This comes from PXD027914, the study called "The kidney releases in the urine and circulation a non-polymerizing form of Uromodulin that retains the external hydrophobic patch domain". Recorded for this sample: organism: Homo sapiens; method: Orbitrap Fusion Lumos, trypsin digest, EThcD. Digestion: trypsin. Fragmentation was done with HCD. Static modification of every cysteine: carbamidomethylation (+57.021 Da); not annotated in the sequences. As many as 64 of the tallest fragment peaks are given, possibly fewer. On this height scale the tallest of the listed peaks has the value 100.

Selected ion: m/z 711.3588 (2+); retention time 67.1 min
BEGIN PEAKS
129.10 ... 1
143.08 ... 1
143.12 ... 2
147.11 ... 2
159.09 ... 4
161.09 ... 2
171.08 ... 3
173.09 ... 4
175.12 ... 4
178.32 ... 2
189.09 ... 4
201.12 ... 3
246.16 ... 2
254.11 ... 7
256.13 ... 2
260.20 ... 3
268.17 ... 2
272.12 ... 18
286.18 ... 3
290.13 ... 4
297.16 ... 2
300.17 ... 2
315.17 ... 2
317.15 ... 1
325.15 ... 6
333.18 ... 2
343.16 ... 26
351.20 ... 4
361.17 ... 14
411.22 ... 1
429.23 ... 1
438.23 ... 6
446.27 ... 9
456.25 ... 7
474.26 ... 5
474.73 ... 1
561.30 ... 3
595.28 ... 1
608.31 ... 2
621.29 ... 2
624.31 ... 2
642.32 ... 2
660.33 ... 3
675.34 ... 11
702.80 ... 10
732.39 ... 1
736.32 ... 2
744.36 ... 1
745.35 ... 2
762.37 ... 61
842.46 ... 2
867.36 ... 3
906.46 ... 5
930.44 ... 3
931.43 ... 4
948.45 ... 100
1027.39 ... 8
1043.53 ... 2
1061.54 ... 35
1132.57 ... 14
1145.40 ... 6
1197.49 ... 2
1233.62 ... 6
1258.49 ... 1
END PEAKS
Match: STTALWSNDSLAR (confidence 99%)
Mods: none; Formula: C60H96N18O22; Precursor mass error: +5.9 ppm; Matched intensity: 81%; Backbone bonds with an ion: 10 of 12; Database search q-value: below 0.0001; Measured neutral mass: 1420.703 Da; Residues the ladder does not order: S1-T2, S10-L11
Fragment ions: 175.12 [y1] | 246.16 [y2] | 446.27 [y4] | 561.30 [y5] | 675.34 [y6] | 762.37 [y7] | 948.45 [y8] | 474.73 [y8 2+] | 1061.54 [y9] | 1132.57 [y10] | 1233.62 [y11] | 189.09 [b2] | 290.13 [b3] | 361.17 [b4] | 474.26 [b5] | 660.33 [b6] | 744.36 [y7-H2O] | 745.35 [y7-NH3] | 930.44 [y8-H2O] | 931.43 [y8-NH3] | 1043.53 [y9-H2O] | 608.31 [y11-H2O 2+] | 171.08 [b2-H2O] | 272.12 [b3-H2O] | 343.16 [b4-H2O] | 456.25 [b5-H2O] | 642.32 [b6-H2O] | 161.09 [a2] | 333.18 [a4] | 173.09 [internal-TA] | 201.12 [internal-SL] | 268.17 [internal-TAL-H2O] | 286.18 [internal-TAL] | 300.17 [internal-LW] | 159.09 [Imm-W]
Probably mixed in: QPAVCMDMDDIK/2 at m/z 711.81, with 147.11 [y1] | 260.20 [y2] | 297.16 [b3] | 621.29 [y5] | 736.32 [y6] | 867.36 [y7] | 1027.39 [y8] | 1197.49 [y10]